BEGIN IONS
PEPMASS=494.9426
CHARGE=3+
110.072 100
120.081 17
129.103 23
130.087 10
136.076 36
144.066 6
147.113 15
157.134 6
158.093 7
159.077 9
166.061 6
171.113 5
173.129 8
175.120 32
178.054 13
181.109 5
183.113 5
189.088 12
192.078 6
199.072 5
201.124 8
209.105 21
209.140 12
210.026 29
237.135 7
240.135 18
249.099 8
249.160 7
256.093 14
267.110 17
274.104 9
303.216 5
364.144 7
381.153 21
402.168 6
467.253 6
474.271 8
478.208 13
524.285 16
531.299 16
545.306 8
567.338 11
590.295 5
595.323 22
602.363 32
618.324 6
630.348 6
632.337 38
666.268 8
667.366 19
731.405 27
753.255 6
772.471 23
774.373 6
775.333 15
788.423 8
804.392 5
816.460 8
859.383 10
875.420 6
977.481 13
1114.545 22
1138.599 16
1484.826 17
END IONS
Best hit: RRPAADGTLAEVAR
How sure: 0.90
Alternatives: -
PTMs: none
Calculated monoisotopic mass: 1481.8063 Da
Mass error: -0.2 ppm
Explained intensity: 11%
Backbone bonds with an ion: 5 of 13
Organism: Streptomyces rimosus
Measured neutral mass: 1481.806 Da
Interpreted peaks: 175.120 (y1); 667.366 (b6); 1138.599 (b11); 474.271 (y4); 816.460 (y8); 545.306 (y5); 158.093 (y1-NH3)

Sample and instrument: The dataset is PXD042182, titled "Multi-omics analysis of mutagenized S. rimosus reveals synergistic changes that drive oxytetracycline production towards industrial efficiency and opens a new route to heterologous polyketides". Source organism: Streptomyces rimosus subsp. rimosus. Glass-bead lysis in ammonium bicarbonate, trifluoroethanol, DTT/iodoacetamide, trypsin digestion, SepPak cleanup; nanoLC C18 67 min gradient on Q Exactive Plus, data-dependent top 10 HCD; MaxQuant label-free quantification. Sample conditions: material: cells. The digest was prepared with trypsin. Processing: isotope clusters collapsed and converted to charge 1; other peaks left as measured.